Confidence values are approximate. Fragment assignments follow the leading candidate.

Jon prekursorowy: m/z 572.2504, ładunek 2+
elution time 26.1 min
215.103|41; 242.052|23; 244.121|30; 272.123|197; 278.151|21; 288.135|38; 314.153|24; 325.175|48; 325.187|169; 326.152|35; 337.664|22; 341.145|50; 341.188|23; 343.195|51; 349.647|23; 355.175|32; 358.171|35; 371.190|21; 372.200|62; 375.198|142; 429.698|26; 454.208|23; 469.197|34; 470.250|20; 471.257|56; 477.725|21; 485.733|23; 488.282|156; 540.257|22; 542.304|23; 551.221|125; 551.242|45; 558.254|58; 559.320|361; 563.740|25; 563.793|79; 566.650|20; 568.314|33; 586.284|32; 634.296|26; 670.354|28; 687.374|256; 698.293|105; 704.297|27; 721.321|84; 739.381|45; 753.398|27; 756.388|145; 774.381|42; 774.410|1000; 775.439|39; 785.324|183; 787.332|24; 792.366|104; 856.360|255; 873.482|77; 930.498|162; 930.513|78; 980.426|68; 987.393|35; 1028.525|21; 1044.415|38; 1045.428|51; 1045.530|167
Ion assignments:
551.22  y4
698.29  y5
349.65  y5(2+)
785.32  y6
856.36  y7
987.39  y8
1044.42  y9
288.14  b3
721.32  y6-CH4SO
563.74  precursor-NH3(2+)
Top candidate: VGMASFDM(+15.99)NR - 99%
PTMs: oxidation on M8
Chemical formula: C46H74N14O16S2
Explained intensity: 17%
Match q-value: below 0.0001
Observed mass: 1142.486 Da
Further peaks fit a co-eluting peptide: VDGVSQALAER (2+), giving b2 215.10, b3 272.12, b4 371.19, y3 375.20, y4 488.28, y6 687.37, y7 774.41, y9 930.50

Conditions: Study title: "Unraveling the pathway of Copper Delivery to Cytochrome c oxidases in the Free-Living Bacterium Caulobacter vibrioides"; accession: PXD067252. Sample origin: Caulobacter vibrioides NA1000. The sample: strain: NA1000; material: whole cells. Digested with trypsin. The mass spectrometer used for acquisition was timsTOF Pro.